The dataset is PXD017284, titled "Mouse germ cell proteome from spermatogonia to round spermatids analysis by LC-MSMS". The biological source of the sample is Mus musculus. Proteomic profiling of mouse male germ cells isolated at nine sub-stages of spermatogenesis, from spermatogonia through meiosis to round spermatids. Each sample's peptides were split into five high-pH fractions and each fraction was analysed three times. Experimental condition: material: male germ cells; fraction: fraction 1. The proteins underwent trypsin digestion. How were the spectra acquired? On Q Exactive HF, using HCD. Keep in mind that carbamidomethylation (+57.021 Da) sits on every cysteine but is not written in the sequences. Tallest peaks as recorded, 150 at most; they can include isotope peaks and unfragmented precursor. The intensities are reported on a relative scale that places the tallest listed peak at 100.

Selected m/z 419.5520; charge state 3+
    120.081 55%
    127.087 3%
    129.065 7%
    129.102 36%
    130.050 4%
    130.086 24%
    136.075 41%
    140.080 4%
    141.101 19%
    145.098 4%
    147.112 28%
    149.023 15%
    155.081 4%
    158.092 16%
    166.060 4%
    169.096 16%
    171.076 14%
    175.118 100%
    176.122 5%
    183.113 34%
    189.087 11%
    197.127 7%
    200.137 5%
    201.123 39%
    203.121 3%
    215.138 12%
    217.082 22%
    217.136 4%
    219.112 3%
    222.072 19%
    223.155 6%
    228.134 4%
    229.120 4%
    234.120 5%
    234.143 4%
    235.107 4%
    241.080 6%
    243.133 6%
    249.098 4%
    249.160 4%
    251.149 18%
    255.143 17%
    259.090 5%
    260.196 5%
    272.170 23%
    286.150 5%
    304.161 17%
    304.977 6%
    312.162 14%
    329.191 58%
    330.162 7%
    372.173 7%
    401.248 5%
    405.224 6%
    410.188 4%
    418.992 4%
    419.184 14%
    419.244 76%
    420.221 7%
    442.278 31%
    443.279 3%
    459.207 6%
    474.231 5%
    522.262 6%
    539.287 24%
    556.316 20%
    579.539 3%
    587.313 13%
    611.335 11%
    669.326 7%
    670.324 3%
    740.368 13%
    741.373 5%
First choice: TDLEELNLGPR
Estimated probability: 0.99
PTMs: none
Formula: C53H89N15O20
Theoretical neutral mass: 1255.6408 Da
Explained intensity: 35%
Bonds covered: 8 of 10
Measured neutral mass: 1255.634 Da
Peak labels:
- 175.12: y(1)
- 329.19: y(3)
- 442.28: y(4)
- 539.29: y(5)-NH3
- 272.17: y(2)
- 217.08: b(2)
- 556.32: y(5)
- 255.14: y(2)-NH3
- 158.09: y(1)-NH3
- 312.16: y(3)-NH3
- 189.09: a(2)
- 330.16: b(3)
- 372.17: LEE internal
- 459.21: b(4)
- 176.12: y(1) iso1
- 443.28: y(4) iso1